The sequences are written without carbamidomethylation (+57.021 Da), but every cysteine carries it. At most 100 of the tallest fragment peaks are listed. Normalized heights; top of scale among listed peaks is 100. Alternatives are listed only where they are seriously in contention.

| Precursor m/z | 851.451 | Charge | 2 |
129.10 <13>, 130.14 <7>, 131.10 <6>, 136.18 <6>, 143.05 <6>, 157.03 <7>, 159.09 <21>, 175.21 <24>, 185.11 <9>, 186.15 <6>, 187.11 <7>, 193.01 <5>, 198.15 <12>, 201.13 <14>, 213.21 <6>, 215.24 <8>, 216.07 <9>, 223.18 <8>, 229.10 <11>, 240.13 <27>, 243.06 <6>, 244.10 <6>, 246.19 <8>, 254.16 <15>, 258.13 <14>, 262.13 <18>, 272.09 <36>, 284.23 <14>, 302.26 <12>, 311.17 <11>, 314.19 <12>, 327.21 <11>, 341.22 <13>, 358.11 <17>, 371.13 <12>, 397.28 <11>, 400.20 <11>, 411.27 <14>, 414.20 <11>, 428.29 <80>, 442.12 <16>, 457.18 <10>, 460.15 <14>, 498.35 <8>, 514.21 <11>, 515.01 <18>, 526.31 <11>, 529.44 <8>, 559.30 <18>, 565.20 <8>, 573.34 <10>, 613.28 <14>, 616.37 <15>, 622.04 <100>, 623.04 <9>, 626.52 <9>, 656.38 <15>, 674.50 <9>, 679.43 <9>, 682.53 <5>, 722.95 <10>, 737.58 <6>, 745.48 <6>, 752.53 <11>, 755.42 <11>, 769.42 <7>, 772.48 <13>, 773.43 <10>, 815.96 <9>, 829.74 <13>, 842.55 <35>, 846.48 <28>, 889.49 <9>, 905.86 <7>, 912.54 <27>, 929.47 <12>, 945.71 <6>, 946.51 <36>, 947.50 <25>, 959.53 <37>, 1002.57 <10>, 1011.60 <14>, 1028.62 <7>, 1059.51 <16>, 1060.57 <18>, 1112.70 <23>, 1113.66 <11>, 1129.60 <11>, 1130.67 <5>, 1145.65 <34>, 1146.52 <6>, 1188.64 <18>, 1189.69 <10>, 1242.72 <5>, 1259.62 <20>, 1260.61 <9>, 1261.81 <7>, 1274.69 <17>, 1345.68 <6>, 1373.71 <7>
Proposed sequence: ASVSDITVCILDRPR, firm
Molecular formula: C71H124N22O24S; Matched intensity: 42%; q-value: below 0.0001; Protein match: Fructose-1,6-bisphosphatase (glpX, I7FJN7); Position in protein: 180-194; Residues the ladder does not order: L11-D12
Peak identities:
175.21,y1
272.09,y2
428.29,y3
656.38,y5
769.42,y6
929.47,y7
515.01,y8++
1129.60,y9
1242.72,y10
622.04,y10++
679.43,y11++
722.95,y12++
772.48,y13++
815.96,y14++
159.09,b2
258.13,b3
460.15,b5
573.34,b6
1274.69,b12
157.03,y1-H2O
254.16,y2-H2O
411.27,y3-NH3
526.31,y4-NH3
1011.60,y8-NH3
240.13,b3-H2O
327.21,b4-H2O
442.12,b5-H2O
755.42,b8-H2O
745.48,a8
842.55,parent-H2O++
1130.67,y9 isotope

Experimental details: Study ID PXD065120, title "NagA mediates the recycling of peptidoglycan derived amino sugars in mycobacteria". Sampled organism(s): Mycolicibacterium smegmatis. The sample: material: whole cells; medium: Middlebrook 7H9; time: mid-exponential phase (OD600 0.8); genotype: wild type. Digestion: trypsin. The spectra were recorded on Orbitrap Fusion. Fragment tolerance: 0.5 m/z.